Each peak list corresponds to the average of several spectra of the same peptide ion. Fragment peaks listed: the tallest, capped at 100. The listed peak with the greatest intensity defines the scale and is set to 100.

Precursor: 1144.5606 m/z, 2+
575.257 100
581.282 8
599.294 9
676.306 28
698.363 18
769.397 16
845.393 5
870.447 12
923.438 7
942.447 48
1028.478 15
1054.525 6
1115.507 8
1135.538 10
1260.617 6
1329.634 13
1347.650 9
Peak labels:
* 575.257 = y5
* 581.282 = b6-H2O
* 599.294 = b6
* 676.306 = y6
* 698.363 = b7
* 769.397 = b8
* 870.447 = b9
* 923.438 = y9-H2O
* 1028.478 = y10
* 1054.525 = b11-H2O
* 1115.507 = y11
* 1135.538 = parent-H2O++
* 1260.617 = b13
* 1329.634 = b14-H2O
* 1347.650 = b14
Putative IDs:
  EPSATIVATTTTSSPPATPTQTE | probable, 90%
Elemental formula: C96H158N24O40; Calculated mass: 2287.1067 Da; Intensity explained: 83%; Cleavages seen: 9 of 22

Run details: The sample was obtained from Zea mays. MS/MS fragmentation: CID.